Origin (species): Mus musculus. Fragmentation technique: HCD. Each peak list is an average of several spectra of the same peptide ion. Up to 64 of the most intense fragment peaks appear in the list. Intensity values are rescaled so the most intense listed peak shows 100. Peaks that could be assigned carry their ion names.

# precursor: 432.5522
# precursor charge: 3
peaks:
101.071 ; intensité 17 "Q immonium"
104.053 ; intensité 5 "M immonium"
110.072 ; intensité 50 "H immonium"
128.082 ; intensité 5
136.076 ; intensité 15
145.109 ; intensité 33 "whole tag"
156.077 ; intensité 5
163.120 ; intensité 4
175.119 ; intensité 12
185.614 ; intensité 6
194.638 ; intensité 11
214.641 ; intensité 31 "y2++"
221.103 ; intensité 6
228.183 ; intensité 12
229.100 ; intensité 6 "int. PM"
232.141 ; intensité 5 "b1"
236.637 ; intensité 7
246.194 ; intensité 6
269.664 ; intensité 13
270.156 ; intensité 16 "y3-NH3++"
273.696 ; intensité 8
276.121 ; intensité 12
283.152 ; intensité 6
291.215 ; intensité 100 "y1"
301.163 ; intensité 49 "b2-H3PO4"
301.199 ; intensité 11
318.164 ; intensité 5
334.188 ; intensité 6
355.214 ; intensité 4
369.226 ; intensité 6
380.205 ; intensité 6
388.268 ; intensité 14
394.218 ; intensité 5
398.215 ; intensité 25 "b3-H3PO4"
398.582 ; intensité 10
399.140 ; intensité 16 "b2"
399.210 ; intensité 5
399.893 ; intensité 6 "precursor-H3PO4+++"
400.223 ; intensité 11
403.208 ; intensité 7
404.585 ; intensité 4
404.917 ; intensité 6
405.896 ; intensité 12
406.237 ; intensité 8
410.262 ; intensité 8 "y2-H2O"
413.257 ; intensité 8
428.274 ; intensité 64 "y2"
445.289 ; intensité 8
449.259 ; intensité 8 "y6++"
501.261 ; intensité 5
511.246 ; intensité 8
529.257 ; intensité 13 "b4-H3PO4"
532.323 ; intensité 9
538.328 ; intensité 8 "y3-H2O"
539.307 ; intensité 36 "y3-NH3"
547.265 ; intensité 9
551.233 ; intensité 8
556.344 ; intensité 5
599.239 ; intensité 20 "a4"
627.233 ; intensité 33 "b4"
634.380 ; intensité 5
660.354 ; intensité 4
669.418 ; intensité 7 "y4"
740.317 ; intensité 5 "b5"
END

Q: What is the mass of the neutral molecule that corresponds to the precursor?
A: Using (m/z − 1.00728) × 3, the mass is 1294.635 Da.

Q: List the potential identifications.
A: [iTRAQ4plex]-SS[Phospho]PMLQHK[iTRAQ4plex]
Match confidence: 0.98

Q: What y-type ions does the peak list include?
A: y1, y2, y4 and y6.

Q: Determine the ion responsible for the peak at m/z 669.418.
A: For m/z 669.418, the assignment is y4: the last 4 residues (LQHK), charge 1+.